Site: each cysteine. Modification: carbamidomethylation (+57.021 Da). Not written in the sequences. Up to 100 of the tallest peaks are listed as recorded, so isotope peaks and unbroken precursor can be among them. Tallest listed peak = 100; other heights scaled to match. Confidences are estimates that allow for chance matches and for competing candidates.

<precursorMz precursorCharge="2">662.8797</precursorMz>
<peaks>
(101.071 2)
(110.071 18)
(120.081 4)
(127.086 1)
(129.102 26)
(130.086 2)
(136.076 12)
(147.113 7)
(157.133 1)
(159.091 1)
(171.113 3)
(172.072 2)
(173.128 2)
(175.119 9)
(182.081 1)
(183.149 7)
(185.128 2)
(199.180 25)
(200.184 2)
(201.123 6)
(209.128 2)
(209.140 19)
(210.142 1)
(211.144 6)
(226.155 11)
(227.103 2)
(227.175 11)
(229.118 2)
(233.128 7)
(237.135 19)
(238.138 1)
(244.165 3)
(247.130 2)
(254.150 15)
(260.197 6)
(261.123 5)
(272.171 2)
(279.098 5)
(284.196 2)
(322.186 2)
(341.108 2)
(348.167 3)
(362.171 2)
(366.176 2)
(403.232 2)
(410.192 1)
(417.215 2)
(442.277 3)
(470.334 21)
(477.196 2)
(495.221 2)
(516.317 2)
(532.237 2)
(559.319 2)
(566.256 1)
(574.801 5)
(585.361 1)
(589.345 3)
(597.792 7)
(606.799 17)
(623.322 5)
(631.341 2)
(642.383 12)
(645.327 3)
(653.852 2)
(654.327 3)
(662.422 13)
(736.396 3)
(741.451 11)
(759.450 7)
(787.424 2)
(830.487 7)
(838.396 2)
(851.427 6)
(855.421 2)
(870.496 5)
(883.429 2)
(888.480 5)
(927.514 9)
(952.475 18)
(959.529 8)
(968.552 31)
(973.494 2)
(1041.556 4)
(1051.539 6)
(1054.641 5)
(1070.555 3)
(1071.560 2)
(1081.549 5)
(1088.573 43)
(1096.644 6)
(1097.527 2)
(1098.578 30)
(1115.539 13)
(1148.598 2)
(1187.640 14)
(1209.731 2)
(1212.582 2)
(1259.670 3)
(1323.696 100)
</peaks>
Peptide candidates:
  LLGNGEVGDPIIK - confident
Modifications: none
Molecular formula: C59H101N15O19
Monoisotopic mass: 1323.7398 Da
Mass error: +3.8 ppm
Intensity explained: 27%
Identified fragments: 129.102 = y1-H2O; 130.086 = y1-NH3; 147.113 = y1; 199.180 = a2; 200.184 = a2 isotope; 227.175 = b2; 260.197 = y2; 284.196 = b3; 470.334 = y4; 585.361 = y5; 642.383 = y6; 741.451 = y7; 838.396 = b9-NH3; 855.421 = b9; 870.496 = y8; 927.514 = y9; 952.475 = b10; 1041.556 = y10; 1081.549 = y11-NH3; 1098.578 = y11

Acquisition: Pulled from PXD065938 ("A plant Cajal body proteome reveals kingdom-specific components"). The sample is from Nicotiana benthamiana. The sample: material: leaf nuclear fractions and isolated Cajal bodies; extract: fluorescence-activated sorted nuclei and particles, crosslink reversed; method: label-free, Orbitrap Exploris 480, top20 HCD; pooled peak list. Protein cleavage by trypsin. Processing: isotope clusters collapsed and converted to charge 1; other peaks left as measured.